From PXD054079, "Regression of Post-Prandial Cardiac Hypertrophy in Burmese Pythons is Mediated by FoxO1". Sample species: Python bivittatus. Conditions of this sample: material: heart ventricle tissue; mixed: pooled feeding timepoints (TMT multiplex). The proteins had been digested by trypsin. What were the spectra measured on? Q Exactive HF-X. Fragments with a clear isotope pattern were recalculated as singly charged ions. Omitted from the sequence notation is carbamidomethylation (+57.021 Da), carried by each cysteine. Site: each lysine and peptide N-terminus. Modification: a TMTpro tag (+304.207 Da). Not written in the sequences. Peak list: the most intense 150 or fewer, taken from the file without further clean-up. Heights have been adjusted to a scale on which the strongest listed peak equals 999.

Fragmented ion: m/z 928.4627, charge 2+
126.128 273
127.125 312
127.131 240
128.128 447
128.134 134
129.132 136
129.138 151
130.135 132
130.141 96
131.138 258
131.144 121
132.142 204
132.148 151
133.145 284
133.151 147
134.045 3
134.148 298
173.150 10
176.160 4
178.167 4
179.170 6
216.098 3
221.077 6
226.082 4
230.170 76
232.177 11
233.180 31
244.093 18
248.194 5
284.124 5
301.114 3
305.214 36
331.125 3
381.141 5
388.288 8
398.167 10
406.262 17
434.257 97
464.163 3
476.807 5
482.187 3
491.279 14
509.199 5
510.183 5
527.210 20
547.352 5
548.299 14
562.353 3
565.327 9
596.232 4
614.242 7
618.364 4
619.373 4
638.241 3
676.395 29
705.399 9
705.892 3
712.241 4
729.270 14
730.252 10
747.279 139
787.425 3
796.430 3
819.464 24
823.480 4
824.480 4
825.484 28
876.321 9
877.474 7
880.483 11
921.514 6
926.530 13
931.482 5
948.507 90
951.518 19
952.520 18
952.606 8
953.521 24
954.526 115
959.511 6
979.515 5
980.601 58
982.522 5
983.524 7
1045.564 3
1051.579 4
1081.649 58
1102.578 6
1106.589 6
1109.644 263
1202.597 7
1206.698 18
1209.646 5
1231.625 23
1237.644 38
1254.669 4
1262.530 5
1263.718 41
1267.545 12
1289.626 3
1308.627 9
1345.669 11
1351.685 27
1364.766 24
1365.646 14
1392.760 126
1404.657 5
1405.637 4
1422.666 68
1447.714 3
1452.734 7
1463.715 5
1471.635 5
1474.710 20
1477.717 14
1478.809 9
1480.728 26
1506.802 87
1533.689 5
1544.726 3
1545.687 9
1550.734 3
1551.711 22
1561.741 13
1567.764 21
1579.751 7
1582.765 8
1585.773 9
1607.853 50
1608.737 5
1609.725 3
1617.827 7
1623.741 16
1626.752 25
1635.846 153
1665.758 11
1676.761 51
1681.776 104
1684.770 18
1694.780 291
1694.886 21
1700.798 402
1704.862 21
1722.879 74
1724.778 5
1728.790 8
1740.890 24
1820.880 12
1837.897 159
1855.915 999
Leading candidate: EGGKEPGENESD [almost certain]
Mods: only the fixed ones
Elemental formula: C64[13C]14H124N16[15N]4O31
Theoretical neutral mass: 1854.9092 Da
Precursor error: +0.9 ppm
Matched intensity: 74%
Bond coverage: 11 of 11
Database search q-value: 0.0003
Protein match: Stathmin (STMN1, A0A9F2REG9)
Residues: 138-149
Protein's organism: Python bivittatus
Observed mass: 1854.911 Da
Order not fixed by the main ion series: none
Annotation: 1855.915 = prec | 128.128 = reporter | 127.125 = reporter | 134.148 = reporter | 133.145 = reporter | 126.128 = reporter | 1109.644 = b5 | 131.138 = reporter | 127.131 = reporter | 132.142 = reporter | 1635.846 = b10 | 129.138 = reporter | 132.148 = reporter | 133.151 = reporter | 747.279 = y7 | 129.132 = reporter | 128.134 = reporter | 130.135 = reporter | 1392.760 = b8 | 131.144 = reporter | 434.257 = b1 | 130.141 = reporter | 1506.802 = b9 | 1722.879 = b11 | 1422.666 = y11 | 1081.649 = a5 | 980.601 = b4 | 1607.853 = a10 | 1263.718 = b7 | 305.214 = whole tag | 676.395 = internal-GGKE | 1364.766 = a8 | 1704.862 = b11-H2O | 1694.886 = a11 | 527.210 = internal-PGENE | 1206.698 = b6 | 406.262 = a1 | 491.279 = b2 | 729.270 = y7-H2O | 548.299 = b3 | 1365.646 = y10 | 730.252 = y7-NH3 | 398.167 = internal-PGEN | 876.321 = y8 | 1308.627 = y9 | 1478.809 = a9 | 952.606 = a4 | 1617.827 = b10-H2O | 614.242 = internal-PGENES | 221.077 = y2 | 1404.657 = y11-H2O | 284.124 = internal-EPG | 547.352 = internal-GGK | 619.373 = internal-GKE | 1405.637 = y11-NH3 | 464.163 = y4 | 301.114 = internal-GEN | 331.125 = internal-NES